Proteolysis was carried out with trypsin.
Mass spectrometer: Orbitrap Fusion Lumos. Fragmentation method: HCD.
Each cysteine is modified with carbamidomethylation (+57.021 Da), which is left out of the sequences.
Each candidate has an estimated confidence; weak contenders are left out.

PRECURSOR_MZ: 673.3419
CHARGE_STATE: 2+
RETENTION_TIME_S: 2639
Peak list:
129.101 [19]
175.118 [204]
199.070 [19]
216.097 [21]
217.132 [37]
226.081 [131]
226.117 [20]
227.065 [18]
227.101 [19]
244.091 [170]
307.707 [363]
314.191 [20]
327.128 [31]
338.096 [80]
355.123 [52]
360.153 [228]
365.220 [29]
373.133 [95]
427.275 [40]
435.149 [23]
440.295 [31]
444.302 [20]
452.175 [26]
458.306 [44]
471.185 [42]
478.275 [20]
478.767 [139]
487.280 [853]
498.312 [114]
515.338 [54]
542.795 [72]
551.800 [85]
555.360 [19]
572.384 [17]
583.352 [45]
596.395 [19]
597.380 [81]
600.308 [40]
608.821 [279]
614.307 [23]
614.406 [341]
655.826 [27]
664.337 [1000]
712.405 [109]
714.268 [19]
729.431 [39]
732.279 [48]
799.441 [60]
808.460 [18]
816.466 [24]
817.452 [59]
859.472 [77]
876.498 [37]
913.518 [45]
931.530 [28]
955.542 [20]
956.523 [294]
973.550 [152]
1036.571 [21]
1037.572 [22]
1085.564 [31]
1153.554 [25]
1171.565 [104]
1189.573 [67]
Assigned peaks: y1 at 175.12, y3 at 444.30, y4 at 515.34, y5 at 614.41, y5^2 at 307.71, y6 at 729.43, y6^2 at 365.22, y7 at 876.50, y8 at 973.55, y8^2 at 487.28, y9^2 at 551.80, y10^2 at 608.82, b2 at 244.09, b3 at 373.13, b6 at 732.28, b10 at 1171.57, y2-NH3 at 314.19, y3-NH3 at 427.28, y4-NH3 at 498.31, y5-NH3 at 597.38, y6-NH3 at 712.41, y7-NH3 at 859.47, y8-H2O at 955.54, y8-NH3 at 956.52, y8-H2O^2 at 478.28, y8-NH3^2 at 478.77, y9-NH3 at 1085.56, y9-H2O^2 at 542.80, y10-NH3^2 at 600.31, b2-H2O at 226.08, b2-NH3 at 227.07, b3-H2O at 355.12, b4-H2O at 452.18, b6-H2O at 714.27, b10-H2O at 1153.55, a2 at 216.10, precursor-H2O^2 at 664.34, int EP at 227.10, int PFD at 360.15, int VALR at 440.30
ID: ENEPFDVALRR (prob. 99%)
Modifications: none
Formula: C58H92N18O19
Calculated monoisotopic mass: 1344.6786 Da
Matched intensity: 87%
Bond coverage: 9 of 10
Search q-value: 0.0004